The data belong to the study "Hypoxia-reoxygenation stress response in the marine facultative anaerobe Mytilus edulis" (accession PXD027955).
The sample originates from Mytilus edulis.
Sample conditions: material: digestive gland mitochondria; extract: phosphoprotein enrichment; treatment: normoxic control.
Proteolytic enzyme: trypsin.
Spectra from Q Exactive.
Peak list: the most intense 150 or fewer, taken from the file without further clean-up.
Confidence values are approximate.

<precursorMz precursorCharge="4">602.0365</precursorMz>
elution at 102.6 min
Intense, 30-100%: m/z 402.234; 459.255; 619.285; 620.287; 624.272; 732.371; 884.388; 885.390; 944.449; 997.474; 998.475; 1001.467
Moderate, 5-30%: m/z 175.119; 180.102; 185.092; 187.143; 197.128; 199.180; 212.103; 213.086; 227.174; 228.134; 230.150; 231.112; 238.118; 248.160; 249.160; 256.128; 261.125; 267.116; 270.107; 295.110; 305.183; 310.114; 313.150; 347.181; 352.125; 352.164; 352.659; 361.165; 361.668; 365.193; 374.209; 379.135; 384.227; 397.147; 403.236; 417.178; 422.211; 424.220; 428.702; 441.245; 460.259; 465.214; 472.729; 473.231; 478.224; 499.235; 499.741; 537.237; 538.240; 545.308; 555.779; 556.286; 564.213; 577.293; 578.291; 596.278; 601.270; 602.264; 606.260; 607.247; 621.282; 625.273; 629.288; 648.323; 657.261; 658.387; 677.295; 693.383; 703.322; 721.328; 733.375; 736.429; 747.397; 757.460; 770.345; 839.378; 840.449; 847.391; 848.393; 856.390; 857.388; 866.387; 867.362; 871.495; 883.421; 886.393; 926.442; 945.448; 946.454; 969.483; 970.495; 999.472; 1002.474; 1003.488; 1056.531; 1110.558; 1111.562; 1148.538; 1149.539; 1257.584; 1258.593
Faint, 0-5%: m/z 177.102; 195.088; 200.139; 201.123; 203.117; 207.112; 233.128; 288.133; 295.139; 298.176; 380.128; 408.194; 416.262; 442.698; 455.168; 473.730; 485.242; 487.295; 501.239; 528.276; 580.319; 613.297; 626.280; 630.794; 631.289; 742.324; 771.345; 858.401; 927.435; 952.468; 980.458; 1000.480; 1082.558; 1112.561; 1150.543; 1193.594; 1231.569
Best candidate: NLHGDSPYLIM(ox)FGPDIC(cam)GPGTK (confidence 0.99)
Mods: oxidation on M11 and carbamidomethylation on C17
Chemical formula: C106H161N27O33S2
Explained intensity: 80%
Cleavages seen: 19 of 21
Observed mass: 2404.117 Da
Identified fragments:
- y2, 248.160
- y3, 305.183
- y4, 402.234
- y5, 459.255
- y6, 619.285
- y7, 732.371
- y8, 847.391
- y9, 944.449
- y9 2+, 472.729
- y10, 1001.467
- y10 2+, 501.239
- y11, 1148.538
- b2, 228.134
- b3, 365.193
- b4, 422.211
- b5, 537.237
- b6, 624.272
- b7, 721.328
- b7 2+, 361.165
- b8, 884.388
- b8 2+, 442.698
- b9, 997.474
- b9 2+, 499.235
- b10, 1110.558
- b10 2+, 555.779
- b11, 1257.584
- y2-H2O, 230.150
- y4-H2O, 384.227
- y5-H2O, 441.245
- y9-H2O, 926.442
- y12-CH4SO, 1231.569
- b3-H2O, 347.181
- b6-H2O, 606.260
- b6-NH3, 607.247
- b7-H2O, 703.322
- b7-H2O 2+, 352.164
- b7-NH3 2+, 352.659
- b8-H2O, 866.387
- b8-NH3, 867.362
- b9-NH3, 980.458
- b11-CH4SO, 1193.594
- a2, 200.139
- a6, 596.278
- a8, 856.390
- a9, 969.483
- a10, 1082.558
- internal SP, 185.092
- internal HG, 195.088
- internal LI-CO, 199.180
- internal GPG, 212.103
- internal PD, 213.086
- internal LI, 227.174
- internal PY-CO, 233.128
- internal PGT-H2O, 238.118
- internal PGT, 256.128
- internal PY, 261.125
- internal M(ox)F-CO, 267.116
- internal GPD, 270.107
- internal M(ox)F, 295.110
- internal HGD, 310.114
- internal GPGT, 313.150
- internal PYL, 374.209
- internal HGDS, 397.147
- internal IM(ox)F, 408.194
- internal FGPD, 417.178
- internal IM(ox)FG, 465.214
- b7 2+ isotope, 361.668
- y4 isotope, 403.236
- y5 isotope, 460.259
- y9 2+ isotope, 473.231
- y9 2+ 2nd isotope, 473.730
- b9 2+ isotope, 499.741
- b5 isotope, 538.240
- b10 2+ isotope, 556.286
- y6 isotope, 620.287
- b6 isotope, 625.273
- b6 2nd isotope, 626.280
- y7 isotope, 733.375
- y8 isotope, 848.393
- a8 isotope, 857.388
- b8 isotope, 885.390
- b8 2nd isotope, 886.393
- y9 isotope, 945.448
- y9 2nd isotope, 946.454
- b9 isotope, 998.475
- b9 2nd isotope, 999.472
- b9 3rd isotope, 1000.480
- y10 isotope, 1002.474
- b10 isotope, 1111.562
- b10 2nd isotope, 1112.561
- y11 isotope, 1149.539
- y11 2nd isotope, 1150.543
- b11 isotope, 1258.593